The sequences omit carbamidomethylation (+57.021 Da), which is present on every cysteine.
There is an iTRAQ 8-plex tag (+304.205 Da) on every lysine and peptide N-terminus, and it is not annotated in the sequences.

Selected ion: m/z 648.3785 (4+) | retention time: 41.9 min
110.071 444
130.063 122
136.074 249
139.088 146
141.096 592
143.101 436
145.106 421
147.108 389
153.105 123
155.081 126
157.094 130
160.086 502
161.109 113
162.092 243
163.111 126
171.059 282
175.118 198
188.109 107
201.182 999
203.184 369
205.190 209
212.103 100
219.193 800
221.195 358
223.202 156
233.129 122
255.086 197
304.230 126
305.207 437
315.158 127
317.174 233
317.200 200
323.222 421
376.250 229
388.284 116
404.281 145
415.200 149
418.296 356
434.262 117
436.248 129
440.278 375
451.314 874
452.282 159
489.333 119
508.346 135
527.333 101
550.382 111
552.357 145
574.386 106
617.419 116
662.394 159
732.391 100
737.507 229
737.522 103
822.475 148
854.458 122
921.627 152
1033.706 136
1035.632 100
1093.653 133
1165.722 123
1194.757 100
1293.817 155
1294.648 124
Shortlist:
1. MGVGKLEMYVLNPVK 90%
Modified residues: only the fixed ones; Molecular formula: C97[13C]21H200N27[15N]3O29S2; Matched intensity: 10%; Source protein: Microtubule-associated protein 1B (Map1b, P14873); Position in protein: 415-429; Observed mass: 2589.485 Da
Ion assignments: imm Y = 136.074, b1+ = 436.248, y1+ = 451.314, y2+ = 550.382, b7++ = 662.394

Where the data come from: Source organism: Mus musculus. The sample: material: cultured fibroblast cells; time: 24 h treatment; medium: DMEM with 10% fetal bovine serum; mixed in run: normal NIH-3T3 and Ras-transformed NIH-3T3 cells treated with vehicle (DMSO), geldanamycin, PU-H71 or pochoxime A. Digest: trypsin. MS/MS acquired on TripleTOF 5600.